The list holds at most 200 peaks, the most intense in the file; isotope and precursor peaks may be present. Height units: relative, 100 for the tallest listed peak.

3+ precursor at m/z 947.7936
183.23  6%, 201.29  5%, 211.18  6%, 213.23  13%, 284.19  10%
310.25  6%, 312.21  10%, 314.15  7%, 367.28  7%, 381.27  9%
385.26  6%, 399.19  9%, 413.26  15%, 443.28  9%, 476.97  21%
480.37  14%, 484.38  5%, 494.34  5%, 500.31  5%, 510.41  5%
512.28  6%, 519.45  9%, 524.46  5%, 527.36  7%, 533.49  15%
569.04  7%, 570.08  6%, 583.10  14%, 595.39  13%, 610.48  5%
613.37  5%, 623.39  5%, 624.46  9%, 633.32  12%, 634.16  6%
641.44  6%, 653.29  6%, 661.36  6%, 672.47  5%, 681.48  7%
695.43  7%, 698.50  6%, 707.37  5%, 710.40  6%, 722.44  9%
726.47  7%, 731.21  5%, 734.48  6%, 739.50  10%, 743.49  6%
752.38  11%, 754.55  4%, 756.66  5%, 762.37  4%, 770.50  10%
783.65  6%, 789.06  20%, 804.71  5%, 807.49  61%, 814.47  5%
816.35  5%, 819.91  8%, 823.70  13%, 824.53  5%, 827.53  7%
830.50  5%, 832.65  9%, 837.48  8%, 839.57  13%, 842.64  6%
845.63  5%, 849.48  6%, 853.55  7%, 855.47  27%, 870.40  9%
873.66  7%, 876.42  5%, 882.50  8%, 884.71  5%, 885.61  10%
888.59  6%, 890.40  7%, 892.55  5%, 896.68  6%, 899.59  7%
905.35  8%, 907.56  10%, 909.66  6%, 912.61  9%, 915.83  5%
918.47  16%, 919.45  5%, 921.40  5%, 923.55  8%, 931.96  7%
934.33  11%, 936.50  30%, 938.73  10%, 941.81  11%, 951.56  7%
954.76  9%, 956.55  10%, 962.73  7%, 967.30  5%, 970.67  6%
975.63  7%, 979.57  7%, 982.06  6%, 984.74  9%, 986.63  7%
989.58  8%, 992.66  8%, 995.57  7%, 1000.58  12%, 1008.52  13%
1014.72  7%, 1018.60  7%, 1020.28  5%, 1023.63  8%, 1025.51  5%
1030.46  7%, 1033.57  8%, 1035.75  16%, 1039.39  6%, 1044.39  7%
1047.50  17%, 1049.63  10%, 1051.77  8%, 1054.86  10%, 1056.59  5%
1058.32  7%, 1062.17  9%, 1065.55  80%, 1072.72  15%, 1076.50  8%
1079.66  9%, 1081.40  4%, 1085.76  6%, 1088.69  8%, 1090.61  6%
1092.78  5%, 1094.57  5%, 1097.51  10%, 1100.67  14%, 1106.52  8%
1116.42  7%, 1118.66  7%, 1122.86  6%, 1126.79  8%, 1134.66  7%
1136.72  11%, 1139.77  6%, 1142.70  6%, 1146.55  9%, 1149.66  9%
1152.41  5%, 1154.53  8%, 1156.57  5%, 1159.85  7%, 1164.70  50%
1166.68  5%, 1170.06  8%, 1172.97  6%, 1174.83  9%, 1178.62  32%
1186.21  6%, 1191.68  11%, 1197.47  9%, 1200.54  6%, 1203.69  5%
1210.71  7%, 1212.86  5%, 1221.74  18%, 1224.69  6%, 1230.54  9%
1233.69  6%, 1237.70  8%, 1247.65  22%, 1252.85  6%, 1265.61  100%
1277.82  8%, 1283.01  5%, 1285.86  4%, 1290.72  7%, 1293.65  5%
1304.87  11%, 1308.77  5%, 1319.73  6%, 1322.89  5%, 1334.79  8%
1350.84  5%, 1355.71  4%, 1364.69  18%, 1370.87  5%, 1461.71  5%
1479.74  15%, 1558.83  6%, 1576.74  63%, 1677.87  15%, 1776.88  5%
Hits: {"C[Carbamidomethyl]PGKPWEPIVTPDVSIEEPDDLGYK": "99%"}
Modified residues: carbamidomethylation on C1 | Molecular formula: C128H193N29O42S | Theoretical neutral mass: 2840.3579 Da | Error: +0.4 ppm | Intensity explained: 39% | Cleavages seen: 17 of 24 | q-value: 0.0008 | From protein: T-kininogen 1-like (LOC110088341, A0A6J0V005) | Order not fixed by the main ion series: C1-K4, P5-W6, I9-V10, I16-E17, Y24-K25
Fragment ions: 310.25: y2 | 367.28: y3 | 480.37: y4 | 595.39: y5 | 710.40: y6 | 807.49: y7 | 936.50: y8 | 1178.62: y10 | 1265.61: y11 | 1364.69: y12 | 1479.74: y13 | 1576.74: y14 | 1677.87: y15 | 839.57: y15(2+) | 443.28: b4 | 726.47: b6 | 855.47: b7 | 476.97: b8(2+) | 1164.70: b10 | 583.10: b10(2+) | 739.50: b13(2+) | 832.65: b15(2+) | 918.47: y8-18 | 1049.63: y19-18(2+) | 837.48: b7-18 | 1146.55: b10-18 | 823.70: b15-18(2+) | 533.49: b9(2+) or y9(2+) | 633.32: y11(2+) or b11(2+) | 789.06: y14(2+) or b14(2+) | 1047.50: y9-18 or b9-18 | 1065.55: y9 or b9 | 1247.65: b11-18 or y11-18 | 941.81: p-18(3+)

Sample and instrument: Species sampled: Pogona vitticeps. Proteins were proteolysed with trypsin. The measurements were made on Orbitrap Fusion Lumos. Low-resolution MS/MS; allow 0.5 m/z on fragment masses.